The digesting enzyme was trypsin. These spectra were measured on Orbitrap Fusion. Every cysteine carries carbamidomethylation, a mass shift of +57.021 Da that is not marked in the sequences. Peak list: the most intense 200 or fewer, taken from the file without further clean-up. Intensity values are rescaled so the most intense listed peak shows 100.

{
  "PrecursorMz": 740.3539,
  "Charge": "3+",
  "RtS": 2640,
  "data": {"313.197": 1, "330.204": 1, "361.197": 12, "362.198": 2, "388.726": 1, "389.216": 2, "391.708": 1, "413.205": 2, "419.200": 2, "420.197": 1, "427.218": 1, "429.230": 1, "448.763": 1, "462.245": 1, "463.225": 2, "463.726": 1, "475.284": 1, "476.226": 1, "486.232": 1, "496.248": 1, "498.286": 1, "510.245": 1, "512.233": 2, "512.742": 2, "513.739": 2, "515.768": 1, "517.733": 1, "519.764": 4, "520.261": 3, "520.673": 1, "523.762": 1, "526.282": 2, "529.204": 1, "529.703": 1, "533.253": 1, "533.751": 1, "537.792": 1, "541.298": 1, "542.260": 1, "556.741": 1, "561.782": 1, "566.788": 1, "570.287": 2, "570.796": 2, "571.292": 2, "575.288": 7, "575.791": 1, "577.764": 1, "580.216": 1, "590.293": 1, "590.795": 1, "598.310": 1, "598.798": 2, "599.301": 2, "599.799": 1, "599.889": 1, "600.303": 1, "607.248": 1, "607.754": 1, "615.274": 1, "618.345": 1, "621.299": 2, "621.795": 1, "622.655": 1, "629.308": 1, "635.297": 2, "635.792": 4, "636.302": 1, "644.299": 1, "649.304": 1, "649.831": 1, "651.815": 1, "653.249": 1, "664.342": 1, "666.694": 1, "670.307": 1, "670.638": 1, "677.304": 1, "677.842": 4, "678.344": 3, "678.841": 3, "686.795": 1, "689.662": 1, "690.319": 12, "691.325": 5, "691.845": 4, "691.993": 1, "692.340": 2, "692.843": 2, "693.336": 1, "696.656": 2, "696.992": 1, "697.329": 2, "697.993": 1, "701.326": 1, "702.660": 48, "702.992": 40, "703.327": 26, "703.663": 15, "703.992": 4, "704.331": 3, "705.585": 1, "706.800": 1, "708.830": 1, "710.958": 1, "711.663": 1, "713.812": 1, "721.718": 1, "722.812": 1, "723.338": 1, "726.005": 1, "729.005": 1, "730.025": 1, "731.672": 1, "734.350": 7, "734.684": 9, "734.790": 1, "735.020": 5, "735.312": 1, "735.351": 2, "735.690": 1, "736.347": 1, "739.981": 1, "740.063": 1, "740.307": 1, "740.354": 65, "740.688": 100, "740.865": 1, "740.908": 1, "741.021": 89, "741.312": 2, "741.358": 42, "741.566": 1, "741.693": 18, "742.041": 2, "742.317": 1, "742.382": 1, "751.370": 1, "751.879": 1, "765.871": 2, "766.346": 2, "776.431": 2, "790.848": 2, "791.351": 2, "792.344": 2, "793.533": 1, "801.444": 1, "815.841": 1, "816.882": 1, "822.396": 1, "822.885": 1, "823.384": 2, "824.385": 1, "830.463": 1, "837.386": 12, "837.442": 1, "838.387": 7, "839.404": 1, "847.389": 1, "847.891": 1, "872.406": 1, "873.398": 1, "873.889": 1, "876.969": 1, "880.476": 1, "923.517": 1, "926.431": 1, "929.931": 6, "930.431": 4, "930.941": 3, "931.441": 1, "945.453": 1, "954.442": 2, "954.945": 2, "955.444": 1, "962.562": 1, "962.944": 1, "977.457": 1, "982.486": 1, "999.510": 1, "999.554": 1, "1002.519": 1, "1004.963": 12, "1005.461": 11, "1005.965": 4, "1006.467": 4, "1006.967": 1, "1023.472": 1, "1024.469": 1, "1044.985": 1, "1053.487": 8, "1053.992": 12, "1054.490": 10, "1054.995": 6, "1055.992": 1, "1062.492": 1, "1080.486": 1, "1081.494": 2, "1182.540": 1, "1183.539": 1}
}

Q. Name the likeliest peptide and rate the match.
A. IPTDVIHFDTGWFDVDWR, probability 99%

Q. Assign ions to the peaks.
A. 361.197 (y2) | 362.198 (y2 M+1) | 413.205 (internal-PTDV) | 419.200 (y6++) | 427.218 (b4) | 429.230 (internal-TDVI) | 462.245 (b8++) | 476.226 (y3) | 512.233 (y7++) | 519.764 (b9++) | 520.261 (b9++ M+1) | 526.282 (b5) | 570.287 (b10++) | 575.288 (y4) | 598.798 (b11++) | 599.301 (b11++ M+1) | 599.799 (b11++ M+2) | 600.303 (b11++ M+3) | 670.307 (y16+++) | 670.638 (y16+++ M+1) | 690.319 (y5) | 691.325 (y5 M+1) | 691.845 (b12++) | 702.660 (y17+++) | 702.992 (y17+++ M+1) | 703.327 (y17+++ M+2) | 703.663 (y17+++ M+3) | 713.812 (y11-NH3++) | 734.350 (parent-H2O+++) | 734.684 (parent-H2O+++ M+1) | 735.020 (parent-H2O+++ M+2) | 735.351 (parent-H2O+++ M+3) | 740.354 (parent+++) | 740.688 (parent+++ M+1) | 741.021 (parent+++ M+2) | 741.358 (parent+++ M+3) | 776.431 (b7) | 790.848 (y12++) | 791.351 (y12++ M+1) | 822.885 (b14++) | 823.384 (b14++ M+1) | 837.386 (y6) | 838.387 (y6 M+1) | 847.389 (y13++) | 847.891 (y13++ M+1) | 872.406 (b15++) | 929.931 (b16++) | 930.431 (b16++ M+1) | 930.941 (b16++ M+2) | 931.441 (b16++ M+3) | 954.442 (y15++) | 954.945 (y15++ M+1) | 955.444 (y15++ M+2) | 1004.963 (y16++) | 1005.461 (y16++ M+1) | 1005.965 (y16++ M+2) | 1006.467 (y16++ M+3) | 1023.472 (y7) | 1024.469 (y7 M+1) | 1044.985 (y17-NH3++) | 1053.487 (y17++) | 1053.992 (y17++ M+1) | 1054.490 (y17++ M+2) | 1054.995 (y17++ M+3) | 1062.492 (y8-H2O) | 1080.486 (y8) | 1081.494 (y8 M+1)